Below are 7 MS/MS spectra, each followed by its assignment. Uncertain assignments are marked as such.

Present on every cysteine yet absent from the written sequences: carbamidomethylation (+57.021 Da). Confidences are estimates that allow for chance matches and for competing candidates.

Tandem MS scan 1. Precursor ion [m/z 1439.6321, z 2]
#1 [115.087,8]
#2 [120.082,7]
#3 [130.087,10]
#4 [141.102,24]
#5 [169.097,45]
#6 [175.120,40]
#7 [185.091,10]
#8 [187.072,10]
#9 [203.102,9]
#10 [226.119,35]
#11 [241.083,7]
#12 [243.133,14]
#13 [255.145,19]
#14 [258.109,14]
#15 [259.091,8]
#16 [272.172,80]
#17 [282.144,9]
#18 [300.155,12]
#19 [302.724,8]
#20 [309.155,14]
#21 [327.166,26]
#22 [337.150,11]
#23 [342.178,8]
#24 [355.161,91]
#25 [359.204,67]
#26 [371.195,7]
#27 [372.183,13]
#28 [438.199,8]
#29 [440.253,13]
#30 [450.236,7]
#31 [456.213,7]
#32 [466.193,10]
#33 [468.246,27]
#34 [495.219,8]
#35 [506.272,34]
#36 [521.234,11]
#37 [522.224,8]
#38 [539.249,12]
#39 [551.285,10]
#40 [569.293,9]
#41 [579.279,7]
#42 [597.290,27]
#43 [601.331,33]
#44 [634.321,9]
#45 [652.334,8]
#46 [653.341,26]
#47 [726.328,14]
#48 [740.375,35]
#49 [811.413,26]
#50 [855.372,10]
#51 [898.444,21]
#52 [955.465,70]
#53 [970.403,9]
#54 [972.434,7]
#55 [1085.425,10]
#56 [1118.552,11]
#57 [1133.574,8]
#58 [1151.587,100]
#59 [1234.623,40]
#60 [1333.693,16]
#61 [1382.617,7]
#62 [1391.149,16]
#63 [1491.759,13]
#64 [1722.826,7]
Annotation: none made
Top hit: not identified

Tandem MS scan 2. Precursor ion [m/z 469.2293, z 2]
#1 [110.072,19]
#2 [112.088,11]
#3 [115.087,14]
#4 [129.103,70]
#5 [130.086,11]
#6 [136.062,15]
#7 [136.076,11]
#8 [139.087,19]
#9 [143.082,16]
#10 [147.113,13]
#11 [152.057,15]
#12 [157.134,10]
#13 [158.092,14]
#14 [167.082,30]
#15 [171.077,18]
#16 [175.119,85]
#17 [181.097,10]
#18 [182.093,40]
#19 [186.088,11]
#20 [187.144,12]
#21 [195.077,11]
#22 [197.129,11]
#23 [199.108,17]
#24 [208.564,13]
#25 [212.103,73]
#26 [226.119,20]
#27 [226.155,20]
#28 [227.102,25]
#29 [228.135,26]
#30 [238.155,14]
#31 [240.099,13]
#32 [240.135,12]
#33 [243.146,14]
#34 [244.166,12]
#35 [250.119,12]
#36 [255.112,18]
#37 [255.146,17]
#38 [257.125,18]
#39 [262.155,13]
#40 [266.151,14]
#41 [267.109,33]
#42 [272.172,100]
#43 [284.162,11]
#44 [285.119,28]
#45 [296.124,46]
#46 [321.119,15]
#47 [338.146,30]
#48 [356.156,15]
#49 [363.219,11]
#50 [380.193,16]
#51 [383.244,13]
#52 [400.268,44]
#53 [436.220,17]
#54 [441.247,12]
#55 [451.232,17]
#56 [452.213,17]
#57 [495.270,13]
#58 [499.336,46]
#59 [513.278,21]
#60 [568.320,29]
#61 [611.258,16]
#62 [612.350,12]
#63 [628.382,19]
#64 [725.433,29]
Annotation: y1 +R = 175.12; y2 +P = 272.17; y5 +GTT(ph) = 611.26; b3 +GGI = 228.14; y1-NH3 = 158.09; y2-NH3 = 255.15; y5-H3PO4 = 513.28; y6-H3PO4 = 612.35; y7-H3PO4 = 725.43; y7-H3PO4++ = 363.22; b7-H3PO4 = 568.32; imm(R-NH3) = 112.09
Top hit: GGIVGTT(ph)PR (prob. 60%) / GGIVGT(ph)TPR (prob. 35%)
Localization is not certain.

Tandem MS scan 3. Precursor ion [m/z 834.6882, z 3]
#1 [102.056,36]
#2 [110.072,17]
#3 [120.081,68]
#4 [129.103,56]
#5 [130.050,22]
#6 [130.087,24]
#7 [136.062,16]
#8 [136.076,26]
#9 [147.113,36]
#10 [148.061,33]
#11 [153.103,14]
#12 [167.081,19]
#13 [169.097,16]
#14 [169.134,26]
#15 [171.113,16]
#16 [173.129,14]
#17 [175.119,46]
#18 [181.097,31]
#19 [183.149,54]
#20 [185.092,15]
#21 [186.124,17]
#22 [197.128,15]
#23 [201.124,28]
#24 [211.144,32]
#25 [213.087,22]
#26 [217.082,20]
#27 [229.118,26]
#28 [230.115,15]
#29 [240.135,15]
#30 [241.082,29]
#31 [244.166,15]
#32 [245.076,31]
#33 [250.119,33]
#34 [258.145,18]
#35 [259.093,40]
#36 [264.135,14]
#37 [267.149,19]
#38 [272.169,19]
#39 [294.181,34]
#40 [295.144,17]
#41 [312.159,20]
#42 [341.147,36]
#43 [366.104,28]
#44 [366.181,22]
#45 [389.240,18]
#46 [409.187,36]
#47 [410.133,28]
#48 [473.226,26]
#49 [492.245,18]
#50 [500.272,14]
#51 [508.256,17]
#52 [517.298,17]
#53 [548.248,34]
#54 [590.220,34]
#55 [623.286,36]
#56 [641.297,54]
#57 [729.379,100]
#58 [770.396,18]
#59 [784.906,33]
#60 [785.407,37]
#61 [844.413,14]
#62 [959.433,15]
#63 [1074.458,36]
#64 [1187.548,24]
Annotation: none made
Top hit: no confident match

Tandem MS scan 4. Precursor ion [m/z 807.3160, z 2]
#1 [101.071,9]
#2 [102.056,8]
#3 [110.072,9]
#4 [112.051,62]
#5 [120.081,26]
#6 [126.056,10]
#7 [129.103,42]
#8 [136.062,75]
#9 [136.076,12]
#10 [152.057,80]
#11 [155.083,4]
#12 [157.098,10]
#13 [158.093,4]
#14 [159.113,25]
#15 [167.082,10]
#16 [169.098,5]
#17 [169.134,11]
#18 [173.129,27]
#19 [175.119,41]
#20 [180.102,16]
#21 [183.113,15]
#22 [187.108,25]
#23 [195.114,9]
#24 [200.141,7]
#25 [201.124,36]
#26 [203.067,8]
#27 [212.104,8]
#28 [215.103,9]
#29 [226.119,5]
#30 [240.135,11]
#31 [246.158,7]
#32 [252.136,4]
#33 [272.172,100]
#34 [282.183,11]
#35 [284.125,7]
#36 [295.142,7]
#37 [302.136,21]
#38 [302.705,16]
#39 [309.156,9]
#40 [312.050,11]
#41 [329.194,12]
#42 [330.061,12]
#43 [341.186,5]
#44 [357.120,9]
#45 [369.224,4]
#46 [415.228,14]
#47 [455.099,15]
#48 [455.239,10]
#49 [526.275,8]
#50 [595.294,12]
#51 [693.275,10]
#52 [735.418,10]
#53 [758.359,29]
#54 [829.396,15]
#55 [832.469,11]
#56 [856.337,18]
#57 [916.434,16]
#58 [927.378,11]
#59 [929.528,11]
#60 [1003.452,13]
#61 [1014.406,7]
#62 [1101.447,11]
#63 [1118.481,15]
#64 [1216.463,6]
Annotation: y1 +R = 175.12; y2 +P = 272.17; b2 +IS = 201.12; b4 +VD = 415.23; y1-NH3 = 158.09; y3-H3PO4 = 341.19; y4-H3PO4 = 455.24; y5-H3PO4 = 526.28; y6-H3PO4 = 693.28; y7-H3PO4 = 856.34; y8-H3PO4 = 927.38; y9-H3PO4 = 1014.41; y10-H3PO4 = 1101.45; y11-H3PO4 = 1216.46; b2-H2O = 183.11; b3-H2O = 282.18; a2 = 173.13; int. SVD-H2O = 284.13; int. SVD = 302.14; imm(Y) = 136.08
Top hit: ISVDSSAYS(ph)ANS(ph)PR (prob. 98%)
Mass error: +0.2 ppm

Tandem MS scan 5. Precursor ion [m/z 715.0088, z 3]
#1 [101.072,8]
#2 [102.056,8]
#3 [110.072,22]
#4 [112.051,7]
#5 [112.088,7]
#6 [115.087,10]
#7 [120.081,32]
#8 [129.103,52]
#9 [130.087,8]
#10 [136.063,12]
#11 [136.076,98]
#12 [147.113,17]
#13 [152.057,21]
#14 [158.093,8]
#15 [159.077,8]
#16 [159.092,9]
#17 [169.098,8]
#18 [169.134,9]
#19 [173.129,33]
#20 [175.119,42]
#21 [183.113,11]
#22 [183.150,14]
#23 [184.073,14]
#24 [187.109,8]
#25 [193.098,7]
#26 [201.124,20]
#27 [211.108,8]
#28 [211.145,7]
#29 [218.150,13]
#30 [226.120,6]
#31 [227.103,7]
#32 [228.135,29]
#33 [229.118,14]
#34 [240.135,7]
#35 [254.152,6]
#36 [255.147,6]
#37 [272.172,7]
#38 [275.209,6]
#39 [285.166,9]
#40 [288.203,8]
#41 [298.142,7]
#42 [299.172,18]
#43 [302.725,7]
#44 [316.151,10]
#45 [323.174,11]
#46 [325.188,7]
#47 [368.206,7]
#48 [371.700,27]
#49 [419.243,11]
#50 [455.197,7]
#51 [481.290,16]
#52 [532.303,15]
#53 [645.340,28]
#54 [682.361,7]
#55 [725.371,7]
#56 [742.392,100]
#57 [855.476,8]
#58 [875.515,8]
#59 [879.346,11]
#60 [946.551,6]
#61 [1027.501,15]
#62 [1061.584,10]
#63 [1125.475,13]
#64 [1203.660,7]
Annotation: y1 +R = 175.12; y2 +I = 288.20; y3 +M = 419.24; y5 +PE = 645.34; y5++ = 323.17; y6 +P = 742.39; y6++ = 371.70; y7 +L = 855.48; b2 +RQ = 285.17; b9 = 1125.48; y1-NH3 = 158.09; y6-NH3 = 725.37; b3-H3PO4 = 368.21; b4-H3PO4 = 481.29; b9-H3PO4 = 1027.50; int. GT = 159.08; int. LP-CO = 183.15; int. LD-CO = 201.12; int. LP = 211.15; int. PE = 227.10; int. LD = 229.12; int. PPEM = 455.20; imm(Q) = 101.07; imm(E) = 102.06; imm(R-NH3) = 112.09; imm(Y) = 136.08
Top hit: RQT(ph)LCGTLDYLPPEMIR (prob. 90%) / RQTLCGT(ph)LDYLPPEMIR (prob. 5%)
Localization is not certain.
Mass error: +2.0 ppm

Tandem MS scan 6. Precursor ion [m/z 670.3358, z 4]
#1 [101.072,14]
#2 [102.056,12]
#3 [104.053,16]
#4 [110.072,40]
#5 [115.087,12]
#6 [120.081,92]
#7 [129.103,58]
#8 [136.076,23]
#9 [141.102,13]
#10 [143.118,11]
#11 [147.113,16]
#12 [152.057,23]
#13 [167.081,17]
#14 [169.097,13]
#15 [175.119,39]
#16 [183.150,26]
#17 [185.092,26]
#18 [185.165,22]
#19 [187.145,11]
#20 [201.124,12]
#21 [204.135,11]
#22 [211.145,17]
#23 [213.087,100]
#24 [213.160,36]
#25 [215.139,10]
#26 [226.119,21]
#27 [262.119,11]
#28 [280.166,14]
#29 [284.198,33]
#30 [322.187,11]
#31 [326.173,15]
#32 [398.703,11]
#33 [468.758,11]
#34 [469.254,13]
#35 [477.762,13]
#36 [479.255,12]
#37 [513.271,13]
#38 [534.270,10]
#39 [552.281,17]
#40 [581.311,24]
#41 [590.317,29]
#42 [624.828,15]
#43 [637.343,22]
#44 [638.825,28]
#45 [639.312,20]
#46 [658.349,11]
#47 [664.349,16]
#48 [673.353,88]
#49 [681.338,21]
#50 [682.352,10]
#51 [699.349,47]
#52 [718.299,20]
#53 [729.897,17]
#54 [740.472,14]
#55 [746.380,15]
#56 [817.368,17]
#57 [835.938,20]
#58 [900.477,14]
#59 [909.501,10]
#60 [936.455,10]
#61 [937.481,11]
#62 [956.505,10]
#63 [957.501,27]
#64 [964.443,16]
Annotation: none made
Top hit: no confident match

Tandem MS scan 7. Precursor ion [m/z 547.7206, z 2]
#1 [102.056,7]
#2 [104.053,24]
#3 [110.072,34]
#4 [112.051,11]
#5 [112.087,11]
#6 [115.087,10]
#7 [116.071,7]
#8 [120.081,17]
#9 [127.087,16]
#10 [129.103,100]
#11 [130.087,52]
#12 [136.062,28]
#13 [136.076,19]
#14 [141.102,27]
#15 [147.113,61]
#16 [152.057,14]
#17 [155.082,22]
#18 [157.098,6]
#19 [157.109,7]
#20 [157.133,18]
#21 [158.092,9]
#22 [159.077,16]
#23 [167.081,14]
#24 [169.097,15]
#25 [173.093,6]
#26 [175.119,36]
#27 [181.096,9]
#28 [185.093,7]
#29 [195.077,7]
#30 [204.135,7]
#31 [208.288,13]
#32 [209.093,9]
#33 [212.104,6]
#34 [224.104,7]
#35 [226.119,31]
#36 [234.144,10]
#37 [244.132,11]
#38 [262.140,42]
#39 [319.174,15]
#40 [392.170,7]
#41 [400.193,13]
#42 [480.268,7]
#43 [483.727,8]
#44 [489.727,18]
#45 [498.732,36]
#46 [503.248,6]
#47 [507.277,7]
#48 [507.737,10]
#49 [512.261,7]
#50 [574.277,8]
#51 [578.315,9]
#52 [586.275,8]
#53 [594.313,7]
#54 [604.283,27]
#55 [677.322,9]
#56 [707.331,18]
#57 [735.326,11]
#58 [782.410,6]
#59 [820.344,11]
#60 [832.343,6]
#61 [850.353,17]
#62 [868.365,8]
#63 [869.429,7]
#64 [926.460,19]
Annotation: y1 +K = 147.11; y2 +D = 262.14; y1-H2O = 129.10; y1-NH3 = 130.09; y2-H2O = 244.13; b4-H3PO4 = 400.19; b6-H3PO4 = 604.28; b7-H3PO4 = 735.33; b8-H3PO4 = 850.35; prec-H3PO4++ = 498.73; imm(M) = 104.05; imm(R-NH3) = 112.09; imm(F) = 120.08
Top hit: RS(ph)SSFGMDK (prob. 65%) / RSSS(ph)FGMDK (prob. 15%) / RSS(ph)SFGMDK (prob. 15%)
Localization is not certain.

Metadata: organism=Neurospora crassa. These spectra were measured on Q Exactive.